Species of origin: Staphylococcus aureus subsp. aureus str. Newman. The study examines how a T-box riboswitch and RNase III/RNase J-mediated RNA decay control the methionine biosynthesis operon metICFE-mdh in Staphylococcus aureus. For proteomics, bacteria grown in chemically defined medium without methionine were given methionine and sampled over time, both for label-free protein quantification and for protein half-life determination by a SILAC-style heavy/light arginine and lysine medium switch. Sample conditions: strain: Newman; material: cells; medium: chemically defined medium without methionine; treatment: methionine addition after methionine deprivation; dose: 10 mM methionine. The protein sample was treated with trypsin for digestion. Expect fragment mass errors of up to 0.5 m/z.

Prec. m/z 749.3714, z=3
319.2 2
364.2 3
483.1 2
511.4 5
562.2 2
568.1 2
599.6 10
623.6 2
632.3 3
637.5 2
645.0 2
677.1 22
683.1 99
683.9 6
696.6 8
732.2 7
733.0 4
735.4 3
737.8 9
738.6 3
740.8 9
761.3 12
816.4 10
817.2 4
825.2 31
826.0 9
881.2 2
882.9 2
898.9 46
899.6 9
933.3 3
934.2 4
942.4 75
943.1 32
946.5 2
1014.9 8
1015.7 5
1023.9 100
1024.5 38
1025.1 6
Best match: SLYSFQEEQLGTAHAVQMAK(+8) [99%]
Mods: a heavy SILAC label on K20; Molecular formula: C92[13C]6H152N24[15N]2O32S; Precursor error: -0.2 ppm; Cleavages seen: 8 of 19; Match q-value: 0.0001; Source protein: Bifunctional protein GlmU (gcaD, A0A0H3KEI8); Taxon: Staphylococcus aureus; Observed mass: 2245.092 Da; Order not fixed by the main ion series: S1-L2, E8-Q9, G11-K20
Annotated peaks:
m/z 1023.9: y18^2
m/z 683.1: y18^3 or b12-H2O^2
m/z 942.4: y17^2
m/z 898.9: y16^2
m/z 825.2: y15^2
m/z 677.1: y18-H2O^3 or y18-NH3^3
m/z 761.3: y14^2
m/z 816.4: y15-NH3^2 or y15-H2O^2
m/z 599.6: y16^3
m/z 1014.9: y18-H2O^2 or y18-NH3^2
m/z 696.6: y13^2
m/z 511.4: y10^2
m/z 364.2: b3
m/z 568.1: y11^2